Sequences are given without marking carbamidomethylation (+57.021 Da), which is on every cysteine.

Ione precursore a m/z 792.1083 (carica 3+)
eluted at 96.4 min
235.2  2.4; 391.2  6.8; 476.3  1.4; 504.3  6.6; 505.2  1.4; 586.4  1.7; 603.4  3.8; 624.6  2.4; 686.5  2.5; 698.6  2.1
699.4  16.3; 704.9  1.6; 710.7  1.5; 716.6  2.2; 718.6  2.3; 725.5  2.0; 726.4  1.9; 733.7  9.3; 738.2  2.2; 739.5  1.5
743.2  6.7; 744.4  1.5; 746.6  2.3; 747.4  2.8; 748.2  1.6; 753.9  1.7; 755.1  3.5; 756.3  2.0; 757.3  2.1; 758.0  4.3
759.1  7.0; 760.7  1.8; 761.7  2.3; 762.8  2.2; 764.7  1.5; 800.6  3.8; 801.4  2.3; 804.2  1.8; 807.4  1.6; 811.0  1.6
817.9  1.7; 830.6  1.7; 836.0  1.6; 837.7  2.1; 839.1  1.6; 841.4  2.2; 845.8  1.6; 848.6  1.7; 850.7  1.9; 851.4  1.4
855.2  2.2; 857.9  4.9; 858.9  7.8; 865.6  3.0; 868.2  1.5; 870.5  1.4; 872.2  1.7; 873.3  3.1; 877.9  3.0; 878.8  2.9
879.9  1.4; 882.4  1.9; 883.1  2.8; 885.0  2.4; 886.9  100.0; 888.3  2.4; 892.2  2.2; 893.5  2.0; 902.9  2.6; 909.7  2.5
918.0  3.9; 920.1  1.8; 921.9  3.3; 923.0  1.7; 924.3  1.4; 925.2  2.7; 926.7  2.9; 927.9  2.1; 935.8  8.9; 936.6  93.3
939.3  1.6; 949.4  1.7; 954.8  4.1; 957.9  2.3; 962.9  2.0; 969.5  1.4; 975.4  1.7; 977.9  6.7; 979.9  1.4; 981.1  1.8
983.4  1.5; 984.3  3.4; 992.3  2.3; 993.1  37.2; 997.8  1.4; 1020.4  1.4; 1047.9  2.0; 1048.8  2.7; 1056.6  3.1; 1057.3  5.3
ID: DFQIVGDDLTVTNVKRLRTAI
Confidence in the match: confident, 99%
PTMs: none | Calculated monoisotopic mass: 2373.3016 Da | Explained intensity: 27% | Cleavages seen: 5 of 20 | Protein match: Enolase 1-1 (eno101, P40370) | Precursor neutral mass: 2373.303 Da
Ion assignments: {"y12^2+": 686.5, "y14^2+ +DL": 800.6, "y16^2+ +GD": 886.9, "y17^2+ +V": 935.8, "b3 +DFQ": 391.2, "b4 +I": 504.3, "b5 +V": 603.4, "a2": 235.2, "b4 M+1": 505.2}

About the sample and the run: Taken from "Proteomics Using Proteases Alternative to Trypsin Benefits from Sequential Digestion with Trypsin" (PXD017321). The material is from Schizosaccharomyces pombe OY26. Sample details: strain: oy26; material: whole cell lysate; extract: in-gel digest with AspN. Digest: Asp-N. Instrument used: LTQ Orbitrap Elite. Fragmentation used: CID. Low-resolution MS/MS; allow 0.5 m/z on fragment masses.